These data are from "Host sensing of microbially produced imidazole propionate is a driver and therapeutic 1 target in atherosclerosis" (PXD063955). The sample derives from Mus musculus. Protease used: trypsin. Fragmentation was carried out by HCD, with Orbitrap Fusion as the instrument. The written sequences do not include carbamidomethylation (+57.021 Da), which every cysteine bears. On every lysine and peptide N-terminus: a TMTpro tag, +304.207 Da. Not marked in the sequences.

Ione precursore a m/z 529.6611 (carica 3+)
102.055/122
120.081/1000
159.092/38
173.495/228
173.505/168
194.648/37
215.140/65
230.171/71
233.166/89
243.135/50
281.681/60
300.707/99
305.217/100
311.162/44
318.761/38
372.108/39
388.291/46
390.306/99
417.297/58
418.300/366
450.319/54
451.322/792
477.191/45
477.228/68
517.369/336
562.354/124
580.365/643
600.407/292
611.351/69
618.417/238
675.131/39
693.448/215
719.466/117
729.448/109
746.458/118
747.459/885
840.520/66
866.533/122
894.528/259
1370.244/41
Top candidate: LVTEFLEK (very high, 99%)
PTMs: only the fixed ones
Calculated monoisotopic mass: 1585.9576 Da
Precursor mass error: +2.4 ppm
Cleavages seen: 7 of 7
Order taken from the database: none
Peak labels:
mz,ion
102.055,imm(E)
120.081,imm(F)
215.140,internal LE-CO
243.135,internal LE
281.681,y2-H2O^2+
305.217,whole tag
390.306,a1
418.300,b1
451.322,y1
517.369,b2
562.354,y2-H2O
580.365,y2
600.407,b3-H2O
618.417,b3
693.448,y3
719.466,a4
729.448,b4-H2O
747.459,b4
840.520,y4
866.533,a5
894.528,b5